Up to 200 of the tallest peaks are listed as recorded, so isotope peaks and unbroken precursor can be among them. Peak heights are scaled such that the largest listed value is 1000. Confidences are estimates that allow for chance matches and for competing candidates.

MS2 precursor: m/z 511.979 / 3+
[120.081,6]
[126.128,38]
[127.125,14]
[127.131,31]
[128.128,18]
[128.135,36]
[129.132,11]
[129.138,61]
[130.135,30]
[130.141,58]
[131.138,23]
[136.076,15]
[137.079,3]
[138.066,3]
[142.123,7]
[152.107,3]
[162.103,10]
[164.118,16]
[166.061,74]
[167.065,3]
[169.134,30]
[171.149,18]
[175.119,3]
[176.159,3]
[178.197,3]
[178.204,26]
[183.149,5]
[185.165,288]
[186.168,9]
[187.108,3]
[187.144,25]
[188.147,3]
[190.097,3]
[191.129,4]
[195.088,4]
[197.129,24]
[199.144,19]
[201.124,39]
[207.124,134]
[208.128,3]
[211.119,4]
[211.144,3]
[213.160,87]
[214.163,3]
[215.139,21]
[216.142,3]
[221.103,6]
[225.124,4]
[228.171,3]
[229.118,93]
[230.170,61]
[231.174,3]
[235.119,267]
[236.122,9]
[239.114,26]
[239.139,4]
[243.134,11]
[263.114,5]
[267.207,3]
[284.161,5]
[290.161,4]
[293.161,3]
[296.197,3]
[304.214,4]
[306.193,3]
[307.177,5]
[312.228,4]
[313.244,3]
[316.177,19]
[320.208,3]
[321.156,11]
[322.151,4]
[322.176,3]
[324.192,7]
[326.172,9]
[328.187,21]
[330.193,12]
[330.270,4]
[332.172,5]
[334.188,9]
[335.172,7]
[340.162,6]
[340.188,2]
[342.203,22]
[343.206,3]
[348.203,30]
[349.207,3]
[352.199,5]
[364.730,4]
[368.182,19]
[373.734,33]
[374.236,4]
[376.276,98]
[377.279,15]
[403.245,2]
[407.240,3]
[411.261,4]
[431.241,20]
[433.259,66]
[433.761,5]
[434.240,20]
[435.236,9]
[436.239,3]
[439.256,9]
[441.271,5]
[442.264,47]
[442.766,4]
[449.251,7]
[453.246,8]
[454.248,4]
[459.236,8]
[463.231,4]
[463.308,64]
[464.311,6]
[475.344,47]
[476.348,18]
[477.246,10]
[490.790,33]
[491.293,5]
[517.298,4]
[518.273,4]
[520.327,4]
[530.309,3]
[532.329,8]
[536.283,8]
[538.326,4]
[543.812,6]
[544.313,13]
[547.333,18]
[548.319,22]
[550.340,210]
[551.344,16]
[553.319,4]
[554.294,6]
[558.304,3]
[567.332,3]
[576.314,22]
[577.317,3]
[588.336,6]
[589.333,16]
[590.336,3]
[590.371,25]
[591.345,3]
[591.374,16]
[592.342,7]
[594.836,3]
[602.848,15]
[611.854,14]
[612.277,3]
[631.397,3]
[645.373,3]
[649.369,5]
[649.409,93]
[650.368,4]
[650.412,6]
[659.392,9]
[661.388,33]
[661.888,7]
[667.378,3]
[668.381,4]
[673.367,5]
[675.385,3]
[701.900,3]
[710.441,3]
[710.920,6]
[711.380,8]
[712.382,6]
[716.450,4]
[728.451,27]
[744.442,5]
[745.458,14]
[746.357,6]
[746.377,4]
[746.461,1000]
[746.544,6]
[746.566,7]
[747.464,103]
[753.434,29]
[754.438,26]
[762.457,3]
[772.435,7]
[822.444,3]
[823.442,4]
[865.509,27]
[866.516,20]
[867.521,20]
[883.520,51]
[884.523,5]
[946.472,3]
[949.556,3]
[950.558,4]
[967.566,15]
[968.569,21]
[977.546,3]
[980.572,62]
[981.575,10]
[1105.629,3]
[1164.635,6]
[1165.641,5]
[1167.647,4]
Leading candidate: LVVELPHPVSSK(tmt)
Probability correct: 99%
Modified residues: a TMT 6/10/11-plex tag on K12
Molecular formula: C68[13C]4H121N16[15N]O19
Bond coverage: 11 of 11
From protein: Prostaglandin reductase-3 (Ptgr3, Q8BGC4)
Position in protein: 365-376
Explained peaks:
126.128: tag reporter
127.125: tag reporter
127.131: tag reporter
128.128: tag reporter
128.135: tag reporter
129.132: tag reporter
129.138: tag reporter
130.135: tag reporter
130.141: tag reporter
131.138: tag reporter
169.134: int. PV-CO
171.149: int. VV-CO
183.149: int. LP-CO
185.165: a2
186.168: a2 iso1
187.108: int. VS
197.129: int. PV
199.144: int. VV
201.124: int. VE-CO
207.124: int. PH-CO
208.128: int. PH-CO iso1
211.144: int. LP
213.160: b2
214.163: b2 iso1
215.139: int. EL-CO
216.142: int. EL-CO iso1
225.124: int. EL-H2O
229.118: int. VE
230.170: whole tag
231.174: whole tag iso1
235.119: int. PH
236.122: int. PH iso1
243.134: int. EL
284.161: int. PVS
312.228: b3
322.176: int. ELP-H2O
324.192: int. VEL-H2O
328.187: int. VVE
332.172: int. PHP
334.188: int. HPV
340.188: int. ELP
342.203: int. VEL
343.206: int. VEL iso1
348.203: int. LPH
349.207: int. LPH iso1
364.730: y5-H2O^2
373.734: y5^2
374.236: y5^2 iso1
376.276: y1
377.279: y1 iso1
431.241: int. PHPV
433.259: y6-H2O^2
433.761: y6-H2O^2 iso1
439.256: int. VELP
441.271: b4
442.264: y6^2
442.766: y6^2 iso1
463.308: y2
464.311: y2 iso1
477.246: int. ELPH
490.790: y7^2
491.293: y7^2 iso1
518.273: int. PHPVS
532.329: y3-H2O
538.326: y8-H2O^2
547.333: y8^2
550.340: y3
551.344: y3 iso1
602.848: y9-H2O^2
611.854: y9^2
631.397: y4-H2O
649.409: y4
650.412: y4 iso1
661.388: y10^2
661.888: y10^2 iso1
710.920: y11^2
728.451: y5-H2O
746.461: y5
747.464: y5 iso1
865.509: y6-H2O
866.516: y6-H2O iso1
867.521: y6-H2O iso2
883.520: y6
884.523: y6 iso1
980.572: y7
981.575: y7 iso1

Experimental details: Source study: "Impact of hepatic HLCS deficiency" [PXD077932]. Sampled organism(s): Mus musculus. Conditions of this sample: run type: fraction series; material: liver; genotype: Hlcs floxed; time: 24 h fasted; tmt mix: eGFP-injected control and iCre-injected Hlcs liver knockout; fraction: 3. Digestion was done with trypsin. The instrument in this experiment was Orbitrap Fusion Lumos; ions were fragmented by HCD.